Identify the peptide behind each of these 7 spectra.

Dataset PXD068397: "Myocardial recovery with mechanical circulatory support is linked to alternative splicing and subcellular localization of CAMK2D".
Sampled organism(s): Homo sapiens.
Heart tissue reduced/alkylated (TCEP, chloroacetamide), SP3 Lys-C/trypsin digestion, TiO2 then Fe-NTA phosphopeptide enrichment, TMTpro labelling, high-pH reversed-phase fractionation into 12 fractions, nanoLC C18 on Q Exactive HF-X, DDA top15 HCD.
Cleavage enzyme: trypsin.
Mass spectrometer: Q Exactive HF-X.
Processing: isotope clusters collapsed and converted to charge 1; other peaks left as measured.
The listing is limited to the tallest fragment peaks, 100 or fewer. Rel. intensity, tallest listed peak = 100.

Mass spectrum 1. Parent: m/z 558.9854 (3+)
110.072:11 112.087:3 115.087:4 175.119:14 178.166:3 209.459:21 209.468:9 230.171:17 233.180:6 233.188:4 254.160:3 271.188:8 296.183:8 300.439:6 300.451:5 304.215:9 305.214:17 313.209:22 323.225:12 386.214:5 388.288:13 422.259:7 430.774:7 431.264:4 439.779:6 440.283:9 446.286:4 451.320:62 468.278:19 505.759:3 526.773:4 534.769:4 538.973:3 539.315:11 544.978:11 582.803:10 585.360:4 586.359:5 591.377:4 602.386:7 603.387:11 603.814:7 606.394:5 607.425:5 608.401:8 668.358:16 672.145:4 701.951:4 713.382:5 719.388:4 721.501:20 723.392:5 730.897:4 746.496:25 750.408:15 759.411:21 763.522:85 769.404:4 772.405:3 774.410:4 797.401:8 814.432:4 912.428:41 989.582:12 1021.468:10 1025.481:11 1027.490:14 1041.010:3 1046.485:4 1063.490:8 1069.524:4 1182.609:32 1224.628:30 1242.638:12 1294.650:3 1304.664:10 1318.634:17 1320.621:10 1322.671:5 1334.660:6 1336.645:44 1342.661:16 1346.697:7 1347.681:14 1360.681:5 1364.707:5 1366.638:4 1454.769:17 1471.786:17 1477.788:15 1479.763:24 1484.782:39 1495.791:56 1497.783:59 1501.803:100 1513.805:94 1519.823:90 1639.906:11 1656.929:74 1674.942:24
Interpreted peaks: 451.320 = y1, 607.425 = y2, 304.215 = y2^2, 763.522 = y3, 439.779 = y4^2, 468.278 = b1, 539.315 = b2, 668.358 = b3, 797.401 = b4, 912.428 = b5, 534.769 = b6^2, 1224.628 = b7, 746.496 = y3-NH3, 430.774 = y4-H2O^2, 431.264 = y4-NH3^2, 989.582 = y5-H2O, 603.814 = b7-H2O^2, 440.283 = a1, 769.404 = a4, 1674.942 = parent, 112.087 = R-NH3 immonium, 305.214 = tag ion
Candidate peptides:
1. [+304.2071]-YAEEDRRK[+304.2071]: 99%
PTMs: a TMTpro tag on the N-terminus and a TMTpro tag on K8 | Calculated mass: 1673.9346 Da | Share of listed intensity explained: 26% | Backbone bonds with an ion: 7 of 7

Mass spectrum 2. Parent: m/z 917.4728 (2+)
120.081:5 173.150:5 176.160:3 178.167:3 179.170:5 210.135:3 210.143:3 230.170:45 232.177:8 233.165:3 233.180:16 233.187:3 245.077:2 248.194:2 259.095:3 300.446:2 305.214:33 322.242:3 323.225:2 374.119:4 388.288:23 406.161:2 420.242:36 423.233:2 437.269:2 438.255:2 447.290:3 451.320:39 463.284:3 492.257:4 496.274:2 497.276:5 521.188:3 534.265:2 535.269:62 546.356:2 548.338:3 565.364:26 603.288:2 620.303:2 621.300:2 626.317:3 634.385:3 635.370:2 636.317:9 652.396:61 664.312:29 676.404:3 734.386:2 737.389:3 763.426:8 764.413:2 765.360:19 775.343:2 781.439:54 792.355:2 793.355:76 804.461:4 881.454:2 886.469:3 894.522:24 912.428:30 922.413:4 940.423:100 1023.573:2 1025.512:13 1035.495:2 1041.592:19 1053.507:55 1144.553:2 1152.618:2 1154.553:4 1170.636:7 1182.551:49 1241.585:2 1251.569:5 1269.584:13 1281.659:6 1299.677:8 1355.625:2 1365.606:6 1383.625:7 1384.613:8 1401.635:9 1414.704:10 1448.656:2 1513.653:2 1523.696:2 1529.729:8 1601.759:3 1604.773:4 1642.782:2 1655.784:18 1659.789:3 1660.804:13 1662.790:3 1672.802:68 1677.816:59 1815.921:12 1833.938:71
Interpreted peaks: 451.320 = y1, 565.364 = y2, 652.396 = y3, 781.439 = y4, 894.522 = y5, 1041.592 = y6, 1170.636 = y7, 1299.677 = y8, 1414.704 = y9, 420.242 = b1, 535.269 = b2, 664.312 = b3, 793.355 = b4, 940.423 = b5, 1053.507 = b6, 1182.551 = b7, 1269.584 = b8, 1383.625 = b9, 548.338 = y2-NH3, 634.385 = y3-H2O, 635.370 = y3-NH3, 763.426 = y4-H2O, 764.413 = y4-NH3, 1023.573 = y6-H2O, 1152.618 = y7-H2O, 1281.659 = y8-H2O, 775.343 = b4-H2O, 922.413 = b5-H2O, 1035.495 = b6-H2O, 1251.569 = b8-H2O, 1365.606 = b9-H2O, 636.317 = a3, 765.360 = a4, 912.428 = a5, 1025.512 = a6, 1154.553 = a7, 1241.585 = a8, 1355.625 = a9, 1833.938 = parent, 245.077 = internal DE, 259.095 = internal EE, 374.119 = internal DEE, 406.161 = internal EEF, 521.188 = internal DEEF, 120.081 = F immonium, 305.214 = tag ion
Candidate peptides:
1. [+304.2071]-DDEEFIESNK[+304.2071]: 99%
PTMs: a TMTpro tag on the N-terminus and a TMTpro tag on K10 | Calculated mass: 1832.9289 Da | Share of listed intensity explained: 70% | Backbone bonds with an ion: 9 of 9

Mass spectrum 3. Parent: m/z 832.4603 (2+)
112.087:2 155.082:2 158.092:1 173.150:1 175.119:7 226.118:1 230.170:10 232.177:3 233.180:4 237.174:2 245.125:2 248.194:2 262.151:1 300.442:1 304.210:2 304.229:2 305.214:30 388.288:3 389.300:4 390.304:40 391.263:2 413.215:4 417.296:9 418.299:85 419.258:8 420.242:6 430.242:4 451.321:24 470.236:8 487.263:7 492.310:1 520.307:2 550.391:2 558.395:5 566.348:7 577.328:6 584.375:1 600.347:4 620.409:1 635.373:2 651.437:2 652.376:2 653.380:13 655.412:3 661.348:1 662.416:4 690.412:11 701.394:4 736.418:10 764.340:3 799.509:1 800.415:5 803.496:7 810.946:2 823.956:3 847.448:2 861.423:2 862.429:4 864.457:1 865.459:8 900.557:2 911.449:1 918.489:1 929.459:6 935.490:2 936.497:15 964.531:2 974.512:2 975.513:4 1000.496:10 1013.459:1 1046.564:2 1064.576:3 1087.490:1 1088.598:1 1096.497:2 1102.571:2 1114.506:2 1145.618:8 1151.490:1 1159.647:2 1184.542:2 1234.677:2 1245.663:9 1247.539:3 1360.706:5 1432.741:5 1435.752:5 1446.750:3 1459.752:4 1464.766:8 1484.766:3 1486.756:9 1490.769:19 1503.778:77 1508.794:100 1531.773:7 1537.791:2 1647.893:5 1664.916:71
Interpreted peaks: 175.119 = y1, 262.151 = y2, 430.242 = y4, 487.263 = y5, 600.347 = y6, 701.394 = y7, 861.423 = y8, 974.512 = y9, 1245.663 = y12, 419.258 = b1, 520.307 = b2, 577.328 = b3, 690.412 = b4, 803.496 = b5, 1064.576 = b7, 1234.677 = b9, 158.092 = y1-NH3, 245.125 = y2-NH3, 413.215 = y4-NH3, 470.236 = y5-NH3, 1046.564 = b7-H2O, 1159.647 = b8-H2O, 391.263 = a1, 492.310 = a2, 662.416 = a4, 112.087 = R-NH3 immonium, 305.214 = tag ion
Candidate peptides:
1. [+304.2071]-NTGIIC[+57.0215]TIGPASR: 90%
PTMs: a TMTpro tag on the N-terminus and carbamidomethylation on C6 | Calculated mass: 1662.9048 Da | Share of listed intensity explained: 17% | Backbone bonds with an ion: 11 of 12

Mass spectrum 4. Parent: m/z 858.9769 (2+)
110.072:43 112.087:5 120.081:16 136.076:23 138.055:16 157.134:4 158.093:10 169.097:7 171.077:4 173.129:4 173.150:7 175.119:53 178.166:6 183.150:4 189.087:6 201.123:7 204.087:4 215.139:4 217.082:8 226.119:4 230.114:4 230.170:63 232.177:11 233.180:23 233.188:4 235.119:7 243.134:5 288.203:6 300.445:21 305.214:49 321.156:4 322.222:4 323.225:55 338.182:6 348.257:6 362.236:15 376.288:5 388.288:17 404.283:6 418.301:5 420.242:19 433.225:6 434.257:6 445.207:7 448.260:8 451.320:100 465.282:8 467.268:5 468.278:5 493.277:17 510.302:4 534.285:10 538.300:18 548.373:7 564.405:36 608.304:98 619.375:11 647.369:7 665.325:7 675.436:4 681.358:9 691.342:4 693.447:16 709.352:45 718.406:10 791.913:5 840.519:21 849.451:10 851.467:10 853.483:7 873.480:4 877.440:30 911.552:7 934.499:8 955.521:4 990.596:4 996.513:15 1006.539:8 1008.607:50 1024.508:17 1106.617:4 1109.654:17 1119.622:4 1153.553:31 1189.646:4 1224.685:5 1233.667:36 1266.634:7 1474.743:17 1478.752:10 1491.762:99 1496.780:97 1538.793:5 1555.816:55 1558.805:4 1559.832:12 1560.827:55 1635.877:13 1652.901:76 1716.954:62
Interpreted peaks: 451.320 = y1, 564.405 = y2, 693.447 = y3, 840.519 = y4, 911.552 = y5, 1008.607 = y6, 1109.654 = y7, 1224.685 = y8, 362.236 = b1, 493.277 = b2, 608.304 = b3, 709.352 = b4, 877.440 = b6, 1024.508 = b7, 1153.553 = b8, 1266.634 = b9, 675.436 = y3-H2O, 990.596 = y6-H2O, 691.342 = b4-H2O, 465.282 = a2, 681.358 = a4, 849.451 = a6, 996.513 = a7, 1716.954 = parent, 445.207 = internal PAFE, 120.081 = F immonium, 305.214 = tag ion
Candidate peptides:
1. [+304.2071]-GMDTPAFELK[+304.2071]: 99%
PTMs: a TMTpro tag on the N-terminus and a TMTpro tag on K10 | Calculated mass: 1715.9413 Da | Share of listed intensity explained: 38% | Backbone bonds with an ion: 9 of 9

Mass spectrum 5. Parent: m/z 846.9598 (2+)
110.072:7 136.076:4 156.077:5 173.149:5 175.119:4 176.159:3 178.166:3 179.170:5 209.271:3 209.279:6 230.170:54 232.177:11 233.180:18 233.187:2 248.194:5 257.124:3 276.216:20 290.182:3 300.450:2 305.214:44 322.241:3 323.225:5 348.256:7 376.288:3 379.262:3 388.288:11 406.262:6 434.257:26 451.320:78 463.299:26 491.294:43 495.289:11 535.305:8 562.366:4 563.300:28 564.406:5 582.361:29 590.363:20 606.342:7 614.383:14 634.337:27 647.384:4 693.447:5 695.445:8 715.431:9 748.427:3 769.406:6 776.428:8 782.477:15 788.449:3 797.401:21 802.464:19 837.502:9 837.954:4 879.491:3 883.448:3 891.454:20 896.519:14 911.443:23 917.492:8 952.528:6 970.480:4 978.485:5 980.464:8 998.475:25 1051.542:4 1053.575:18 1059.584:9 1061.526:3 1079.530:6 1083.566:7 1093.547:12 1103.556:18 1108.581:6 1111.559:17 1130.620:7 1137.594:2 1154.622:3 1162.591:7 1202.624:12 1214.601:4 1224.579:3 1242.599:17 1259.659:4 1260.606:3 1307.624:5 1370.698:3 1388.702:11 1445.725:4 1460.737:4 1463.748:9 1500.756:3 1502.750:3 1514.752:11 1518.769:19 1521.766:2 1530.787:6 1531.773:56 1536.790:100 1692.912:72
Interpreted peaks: 451.320 = y1, 582.361 = y2, 695.445 = y3, 782.477 = y4, 896.519 = y5, 1059.584 = y6, 1130.620 = y7, 1259.659 = y8, 434.257 = b1, 563.300 = b2, 634.337 = b3, 797.401 = b4, 911.443 = b5, 998.475 = b6, 1111.559 = b7, 1242.599 = b8, 879.491 = y5-NH3, 980.464 = b6-H2O, 1093.547 = b7-H2O, 1224.579 = b8-H2O, 406.262 = a1, 535.305 = a2, 606.342 = a3, 769.406 = a4, 883.448 = a5, 970.480 = a6, 1083.566 = a7, 1214.601 = a8, 837.954 = parent-H2O^2, 1692.912 = parent, 136.076 = Y immonium, 305.214 = tag ion
Candidate peptides:
1. [+304.2071]-EEAYNSLMK[+304.2071]: 99%
PTMs: a TMTpro tag on the N-terminus and a TMTpro tag on K9 | Calculated mass: 1691.9050 Da | Share of listed intensity explained: 43% | Backbone bonds with an ion: 8 of 8

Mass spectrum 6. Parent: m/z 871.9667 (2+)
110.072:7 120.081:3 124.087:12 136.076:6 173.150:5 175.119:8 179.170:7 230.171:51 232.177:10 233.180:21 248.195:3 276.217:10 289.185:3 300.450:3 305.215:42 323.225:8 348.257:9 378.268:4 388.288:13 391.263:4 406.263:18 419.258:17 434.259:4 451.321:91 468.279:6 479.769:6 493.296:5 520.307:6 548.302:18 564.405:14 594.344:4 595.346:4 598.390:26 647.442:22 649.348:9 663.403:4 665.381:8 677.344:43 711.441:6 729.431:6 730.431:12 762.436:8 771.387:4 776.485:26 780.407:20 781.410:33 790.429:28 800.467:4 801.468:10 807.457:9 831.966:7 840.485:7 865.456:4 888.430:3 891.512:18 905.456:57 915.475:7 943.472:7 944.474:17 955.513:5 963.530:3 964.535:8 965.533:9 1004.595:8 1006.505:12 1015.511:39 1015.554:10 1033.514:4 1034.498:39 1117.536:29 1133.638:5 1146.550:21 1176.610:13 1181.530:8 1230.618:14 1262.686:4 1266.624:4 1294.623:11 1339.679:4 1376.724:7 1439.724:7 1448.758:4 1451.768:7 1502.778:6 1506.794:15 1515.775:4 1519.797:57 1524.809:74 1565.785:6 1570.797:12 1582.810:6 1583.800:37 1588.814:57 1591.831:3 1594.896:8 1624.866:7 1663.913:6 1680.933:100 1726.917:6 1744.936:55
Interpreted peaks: 451.321 = y1, 598.390 = y2, 729.431 = y3, 800.467 = y4, 963.530 = y5, 406.263 = b1, 493.296 = b2, 594.344 = b3, 665.381 = b4, 780.407 = b5, 943.472 = b6, 378.268 = a1, 915.475 = a6, 120.081 = F immonium, 136.076 = Y immonium, 305.215 = tag ion
Candidate peptides:
1. [+304.2071]-TSTADYAMFK[+304.2071]: 90%
PTMs: a TMTpro tag on the N-terminus and a TMTpro tag on K10 | Calculated mass: 1741.9206 Da | Share of listed intensity explained: 16% | Backbone bonds with an ion: 9 of 9

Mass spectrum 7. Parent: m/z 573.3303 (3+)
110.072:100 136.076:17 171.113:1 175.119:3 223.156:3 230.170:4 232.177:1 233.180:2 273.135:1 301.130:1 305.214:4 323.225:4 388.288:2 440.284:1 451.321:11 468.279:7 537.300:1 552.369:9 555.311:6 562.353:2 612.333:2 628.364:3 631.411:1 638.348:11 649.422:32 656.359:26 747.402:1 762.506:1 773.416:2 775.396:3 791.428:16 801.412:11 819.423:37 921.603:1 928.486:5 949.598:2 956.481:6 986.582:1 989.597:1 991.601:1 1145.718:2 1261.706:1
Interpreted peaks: 451.321 = y1, 552.369 = y2, 649.422 = y3, 762.506 = y4, 468.279 = b1, 555.311 = b2, 656.359 = b3, 819.423 = b4, 956.481 = b5, 631.411 = y3-H2O, 537.300 = b2-H2O, 638.348 = b3-H2O, 801.412 = b4-H2O, 440.284 = a1, 628.364 = a3, 791.428 = a4, 928.486 = a5, 273.135 = internal YH-CO, 301.130 = internal YH, 110.072 = H immonium, 136.076 = Y immonium, 305.214 = tag ion
Candidate peptides:
1. [+304.2071]-YSTYHIPTK[+304.2071]: 99%
PTMs: a TMTpro tag on the N-terminus and a TMTpro tag on K9 | Calculated mass: 1716.9696 Da | Share of listed intensity explained: 89% | Backbone bonds with an ion: 8 of 8